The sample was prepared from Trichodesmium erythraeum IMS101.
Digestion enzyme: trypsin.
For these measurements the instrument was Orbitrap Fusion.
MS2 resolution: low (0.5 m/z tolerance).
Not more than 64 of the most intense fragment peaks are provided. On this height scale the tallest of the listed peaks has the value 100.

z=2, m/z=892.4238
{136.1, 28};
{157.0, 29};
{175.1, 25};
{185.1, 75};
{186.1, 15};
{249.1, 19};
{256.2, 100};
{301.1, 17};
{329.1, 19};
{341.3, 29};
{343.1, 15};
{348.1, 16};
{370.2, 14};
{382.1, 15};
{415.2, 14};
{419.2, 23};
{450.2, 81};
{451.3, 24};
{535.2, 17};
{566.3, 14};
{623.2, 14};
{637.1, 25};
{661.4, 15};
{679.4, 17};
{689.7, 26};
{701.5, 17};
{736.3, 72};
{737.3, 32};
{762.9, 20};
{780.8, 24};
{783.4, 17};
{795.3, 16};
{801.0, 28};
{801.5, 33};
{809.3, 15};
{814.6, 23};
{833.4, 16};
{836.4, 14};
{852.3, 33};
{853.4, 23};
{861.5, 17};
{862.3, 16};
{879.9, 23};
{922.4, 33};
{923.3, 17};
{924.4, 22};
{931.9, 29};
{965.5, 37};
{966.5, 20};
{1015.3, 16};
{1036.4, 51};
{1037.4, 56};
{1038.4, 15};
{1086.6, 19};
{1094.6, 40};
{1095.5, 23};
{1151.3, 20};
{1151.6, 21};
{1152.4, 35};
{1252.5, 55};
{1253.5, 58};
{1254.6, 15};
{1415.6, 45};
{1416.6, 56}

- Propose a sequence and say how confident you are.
  IAALYTDNWGNDQFR
Probability: 99%

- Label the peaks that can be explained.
  256.2 (b3), 450.2 (y3), 185.1 (b2), 736.3 (y6), 1252.5 (y10), 1036.4 (y8), 1415.6 (y11), 922.4 (y7), 737.3 (y6 13C), 341.3 (a4), 157.0 (y1-H2O or a2), 136.1 (imm Y), 175.1 (y1), 451.3 (y3 13C), 1151.3 (y9), 679.4 (y5), 923.3 (y7 13C)

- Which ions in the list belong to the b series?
  b2 and b3.

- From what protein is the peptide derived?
  DUF262 domain-containing protein (Tery_0598, Q118N2), residues 111 to 125.

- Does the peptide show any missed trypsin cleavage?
  The peptide contains none.